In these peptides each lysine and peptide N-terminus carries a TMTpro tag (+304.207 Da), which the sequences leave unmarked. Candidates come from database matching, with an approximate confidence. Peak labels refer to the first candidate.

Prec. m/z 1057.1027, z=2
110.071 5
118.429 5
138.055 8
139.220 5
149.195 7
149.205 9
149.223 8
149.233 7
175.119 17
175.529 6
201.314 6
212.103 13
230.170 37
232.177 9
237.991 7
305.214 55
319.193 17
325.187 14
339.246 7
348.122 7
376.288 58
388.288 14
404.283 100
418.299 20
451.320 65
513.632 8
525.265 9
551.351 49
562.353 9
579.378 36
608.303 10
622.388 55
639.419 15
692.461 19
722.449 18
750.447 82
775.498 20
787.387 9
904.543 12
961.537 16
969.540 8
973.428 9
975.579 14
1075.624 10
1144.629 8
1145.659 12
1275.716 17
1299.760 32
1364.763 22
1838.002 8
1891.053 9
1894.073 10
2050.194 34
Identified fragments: y1 +K at 451.320, y2 +Q at 579.378, y3 +I at 692.461, b1 +V at 404.283, b2 +F at 551.351, b3 +A at 622.388, b4 +Q at 750.447, b6 +PN at 961.537, b8 +LA at 1145.659, y2-17 at 562.353, y4-64 at 775.498, y5-64 at 904.543, y6-64 at 975.579, y9-64 at 1299.760, a1 at 376.288, a4 at 722.449, int PN at 212.103, int PNL at 325.187, int AEM[Oxidation] at 348.122, int PNLAE at 525.265, whole tag at 305.214
Top candidate: VFAQPNLAEM[Oxidation]IQK
Certainty: firm, 99%
Mods: oxidation on M10; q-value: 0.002; From protein: Sphingomyelin phosphodiesterase 4 (Smpd4, Q6ZPR5); Residues: 471-483; Neutral mass: 2112.191 Da

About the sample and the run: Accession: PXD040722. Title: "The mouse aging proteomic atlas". Origin (species): Mus musculus. Proteolysis: trypsin. Mass spectrometer used: Orbitrap Fusion Lumos.